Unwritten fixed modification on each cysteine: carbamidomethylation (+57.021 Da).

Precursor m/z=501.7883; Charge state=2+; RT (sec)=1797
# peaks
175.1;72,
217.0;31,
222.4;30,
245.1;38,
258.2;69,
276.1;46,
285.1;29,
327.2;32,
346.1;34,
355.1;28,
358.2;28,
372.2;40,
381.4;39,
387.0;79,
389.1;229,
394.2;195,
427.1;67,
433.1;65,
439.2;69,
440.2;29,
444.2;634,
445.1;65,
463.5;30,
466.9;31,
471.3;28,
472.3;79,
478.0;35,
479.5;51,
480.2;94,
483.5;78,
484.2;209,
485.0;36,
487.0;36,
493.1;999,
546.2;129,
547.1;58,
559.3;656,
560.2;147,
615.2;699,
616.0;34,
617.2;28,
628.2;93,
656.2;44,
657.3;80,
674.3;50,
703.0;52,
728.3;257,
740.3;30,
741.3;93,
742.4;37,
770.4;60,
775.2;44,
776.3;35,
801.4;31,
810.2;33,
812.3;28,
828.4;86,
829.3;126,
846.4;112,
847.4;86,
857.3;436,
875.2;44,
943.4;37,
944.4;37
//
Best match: RATDAILSR, probability 99%
Modified residues: none
Formula: C41H75N15O14
Monoisotopic mass: 1001.5618 Da
Precursor error: +0.3 ppm
Matched intensity: 32%
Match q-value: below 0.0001
Protein match: Putative oxidoreductase YgfK (ygfK, Q8XD75)
Position in protein: 842-850
Precursor neutral mass: 1001.562 Da
Order taken from the database: A2-T3, A5-I6
Fragment ions: 175.1 -> y1; 358.2 -> y3-NH3; 427.1 -> b4-NH3; 444.2 -> b4; 445.1 -> b4 isotope; 471.3 -> y4-NH3; 559.3 -> y5; 560.2 -> y5 isotope; 628.2 -> b6; 657.3 -> y6-NH3; 674.3 -> y6; 741.3 -> b7; 742.4 -> b7 isotope; 828.4 -> b8; 829.3 -> y8-NH3; 846.4 -> y8

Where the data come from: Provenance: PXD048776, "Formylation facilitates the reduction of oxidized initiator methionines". Organism(s): Escherichia coli. The study asks how formylation or acetylation of initiator methionines affects their oxidation and their enzymatic reduction by methionine sulfoxide reductases. These two runs appear to be in vitro assays of a formylated MobB N-terminal substrate reduced by MsrA or by MsrB. Sample details: method: C18 nanoLC, Orbitrap Fusion Lumos, positive mode, DDA CID. The digesting enzyme was trypsin. MS2 fragmentation method: CID. Low-resolution MS/MS; allow 0.5 m/z on fragment masses.